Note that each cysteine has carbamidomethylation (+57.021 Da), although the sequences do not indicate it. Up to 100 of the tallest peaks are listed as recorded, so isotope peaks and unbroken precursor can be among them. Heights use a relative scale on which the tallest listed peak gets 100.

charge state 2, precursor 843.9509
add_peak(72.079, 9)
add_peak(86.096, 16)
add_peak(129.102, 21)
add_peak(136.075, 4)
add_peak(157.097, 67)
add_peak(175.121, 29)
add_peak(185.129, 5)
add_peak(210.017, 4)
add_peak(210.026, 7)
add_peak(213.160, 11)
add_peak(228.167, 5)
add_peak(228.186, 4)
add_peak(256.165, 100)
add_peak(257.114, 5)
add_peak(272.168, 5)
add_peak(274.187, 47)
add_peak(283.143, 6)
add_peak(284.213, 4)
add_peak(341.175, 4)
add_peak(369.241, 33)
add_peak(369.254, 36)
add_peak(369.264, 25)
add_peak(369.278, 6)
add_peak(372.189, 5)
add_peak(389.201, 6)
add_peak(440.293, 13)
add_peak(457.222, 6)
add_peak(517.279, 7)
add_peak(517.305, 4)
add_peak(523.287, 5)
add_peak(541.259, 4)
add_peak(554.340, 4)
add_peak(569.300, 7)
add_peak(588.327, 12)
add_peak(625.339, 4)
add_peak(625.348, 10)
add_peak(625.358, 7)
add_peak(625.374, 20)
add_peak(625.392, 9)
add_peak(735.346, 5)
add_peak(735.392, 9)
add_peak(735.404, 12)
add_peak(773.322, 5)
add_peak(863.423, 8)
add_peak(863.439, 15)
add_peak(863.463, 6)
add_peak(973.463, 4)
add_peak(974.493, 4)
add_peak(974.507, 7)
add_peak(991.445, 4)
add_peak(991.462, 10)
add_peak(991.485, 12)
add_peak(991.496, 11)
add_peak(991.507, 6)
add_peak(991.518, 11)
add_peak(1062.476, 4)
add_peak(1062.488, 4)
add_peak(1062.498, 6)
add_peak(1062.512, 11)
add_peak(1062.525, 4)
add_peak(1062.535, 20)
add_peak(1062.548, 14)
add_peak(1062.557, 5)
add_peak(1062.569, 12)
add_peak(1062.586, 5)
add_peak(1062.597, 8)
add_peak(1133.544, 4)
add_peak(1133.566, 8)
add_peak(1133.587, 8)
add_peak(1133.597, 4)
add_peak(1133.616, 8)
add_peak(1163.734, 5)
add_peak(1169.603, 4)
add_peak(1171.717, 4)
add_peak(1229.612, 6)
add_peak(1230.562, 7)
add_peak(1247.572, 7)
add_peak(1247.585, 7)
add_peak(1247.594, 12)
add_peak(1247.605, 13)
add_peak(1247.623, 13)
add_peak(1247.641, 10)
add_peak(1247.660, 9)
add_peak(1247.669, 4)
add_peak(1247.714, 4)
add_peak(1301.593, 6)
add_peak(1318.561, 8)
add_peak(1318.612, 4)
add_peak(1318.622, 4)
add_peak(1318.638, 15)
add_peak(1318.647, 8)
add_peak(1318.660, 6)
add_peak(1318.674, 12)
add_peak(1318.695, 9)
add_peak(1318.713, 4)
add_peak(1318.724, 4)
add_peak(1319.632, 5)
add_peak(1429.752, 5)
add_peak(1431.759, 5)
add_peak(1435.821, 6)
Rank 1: [Carbamyl]-IVLANAAQQFAQDVR
Match confidence: probable
Mods: carbamylation on the N-terminus
Calculated mass: 1685.8849 Da
Mass error: +1.4 ppm
Explained intensity: 48%
Backbone bonds with an ion: 12 of 14
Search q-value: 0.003
Observed mass: 1685.887 Da
Order not shown by the fragments: F10-A11, Q12-D13
Annotation: b2 256.17; b1 157.10; y2 274.19; b3 369.25; y1 175.12; a1 129.10; y9 1062.54; b6 625.37; immonium L/I 86.10; y7 863.44; y11 1247.61; b4 440.29; y8 991.50; int(VL) 213.16; immonium V 72.08; y6 735.39; y10 1133.57; y12 1318.65; y11-NH3 1230.56; y4 517.28; y11-H2O 1229.61; a2 228.17; int(LA) 185.13; y3-NH3 372.19; y13 1431.76; b5 554.34

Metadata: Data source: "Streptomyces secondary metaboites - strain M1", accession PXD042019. Sample organism: Streptomyces globisporus. Sample conditions: strain: M1 (rhizosphere isolate); material: mycelium (intracellular proteins); time: 3 days; extract: tryptic/Lys-C peptides of TCA-precipitated protein. Peptides were produced with trypsin as the protease. The instrument used was TripleTOF 5600.